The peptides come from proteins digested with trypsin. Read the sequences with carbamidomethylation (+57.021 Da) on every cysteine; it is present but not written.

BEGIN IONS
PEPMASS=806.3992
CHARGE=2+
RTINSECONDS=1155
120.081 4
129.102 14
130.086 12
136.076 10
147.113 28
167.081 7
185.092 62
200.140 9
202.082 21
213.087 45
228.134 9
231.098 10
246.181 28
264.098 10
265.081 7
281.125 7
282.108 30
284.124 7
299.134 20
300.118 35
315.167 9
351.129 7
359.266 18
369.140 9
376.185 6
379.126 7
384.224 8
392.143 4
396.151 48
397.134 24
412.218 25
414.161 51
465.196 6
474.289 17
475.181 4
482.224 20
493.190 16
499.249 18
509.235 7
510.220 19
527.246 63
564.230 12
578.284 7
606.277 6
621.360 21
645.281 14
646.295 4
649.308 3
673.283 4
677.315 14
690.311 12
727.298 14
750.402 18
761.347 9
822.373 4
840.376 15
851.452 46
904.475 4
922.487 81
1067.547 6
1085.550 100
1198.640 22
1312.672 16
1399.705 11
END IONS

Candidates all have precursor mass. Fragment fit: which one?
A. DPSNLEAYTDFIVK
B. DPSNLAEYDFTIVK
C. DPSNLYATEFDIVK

C fits best. Ion matches (b and y): 12 for A, 11 for B and 18 for C.

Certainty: high, 99%
Fragment annotation: 120.081 -> F immonium, 129.102 -> y1-H2O, 130.086 -> y1-NH3, 136.076 -> Y immonium, 147.113 -> y1, 185.092 -> a2, 200.140 -> internal-NL-CO, 202.082 -> internal-SN, 213.087 -> b2, 228.134 -> internal-NL, 231.098 -> internal-TE, 246.181 -> y2, 281.125 -> internal-PSN-H2O, 282.108 -> b3-H2O, 299.134 -> internal-PSN, 300.118 -> b3, 315.167 -> internal-SNL, 359.266 -> y3, 376.185 -> internal-FDI, 392.143 -> internal-EFD, 396.151 -> b4-H2O, 397.134 -> b4-NH3, 412.218 -> internal-PSNL, 414.161 -> b4, 465.196 -> internal-YATE, 474.289 -> y4, 493.190 -> internal-TEFD, 499.249 -> a5, 509.235 -> b5-H2O, 510.220 -> b5-NH3, 527.246 -> b5, 621.360 -> y5, 673.283 -> b6-NH3, 690.311 -> b6, 750.402 -> y6, 761.347 -> b7, 851.452 -> y7, 904.475 -> y8-H2O, 922.487 -> y8, 1067.547 -> y9-H2O, 1085.550 -> y9, 1198.640 -> y10, 1312.672 -> y11, 1399.705 -> y12